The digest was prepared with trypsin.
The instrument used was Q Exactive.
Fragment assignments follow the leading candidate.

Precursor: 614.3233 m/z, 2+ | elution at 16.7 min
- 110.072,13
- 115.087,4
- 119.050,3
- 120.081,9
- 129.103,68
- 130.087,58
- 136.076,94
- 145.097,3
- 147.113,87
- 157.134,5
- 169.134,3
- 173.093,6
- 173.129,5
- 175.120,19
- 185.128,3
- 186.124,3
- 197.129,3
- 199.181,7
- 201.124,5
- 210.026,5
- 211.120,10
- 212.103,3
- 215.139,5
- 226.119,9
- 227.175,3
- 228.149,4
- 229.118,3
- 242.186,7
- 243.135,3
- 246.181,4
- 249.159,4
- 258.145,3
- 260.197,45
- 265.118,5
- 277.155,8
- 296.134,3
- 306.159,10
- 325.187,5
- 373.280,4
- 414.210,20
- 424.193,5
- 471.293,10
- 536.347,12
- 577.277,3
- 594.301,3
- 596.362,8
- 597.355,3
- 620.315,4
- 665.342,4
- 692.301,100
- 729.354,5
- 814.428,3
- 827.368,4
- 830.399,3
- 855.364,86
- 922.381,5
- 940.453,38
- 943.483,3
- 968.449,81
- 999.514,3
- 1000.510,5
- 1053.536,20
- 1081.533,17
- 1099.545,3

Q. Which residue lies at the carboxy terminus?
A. Lysine [K].

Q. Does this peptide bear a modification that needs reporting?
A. Nope.

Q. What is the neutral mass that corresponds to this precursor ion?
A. The m/z less the proton mass (1.00728), all multiplied by 2, is 1226.632 Da.

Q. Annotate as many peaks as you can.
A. 147.113 y1, 260.197 y2, 373.280 y3, 536.347 y4, 814.428 y6, 228.149 b2, 414.210 b4, 577.277 b5, 692.301 b6, 855.364 b7, 968.449 b8, 1081.533 b9, 129.103 y1-H2O, 130.087 y1-NH3, 242.186 y2-H2O, 211.120 b2-NH3, 827.368 a7, 940.453 a8, 1053.536 a9, 199.181 LI-CO internal, 227.175 LI internal, 249.159 YL-CO internal, 277.155 YL internal, 136.076 imm. Y

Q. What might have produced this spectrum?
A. ARADYDYLIK
Confidence in the match: near certain

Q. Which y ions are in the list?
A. y1, y2, y3, y4 and y6.

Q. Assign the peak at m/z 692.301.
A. The m/z 692.301 peak is b6, meaning the first 6 residues (ARADYD), charge 1+.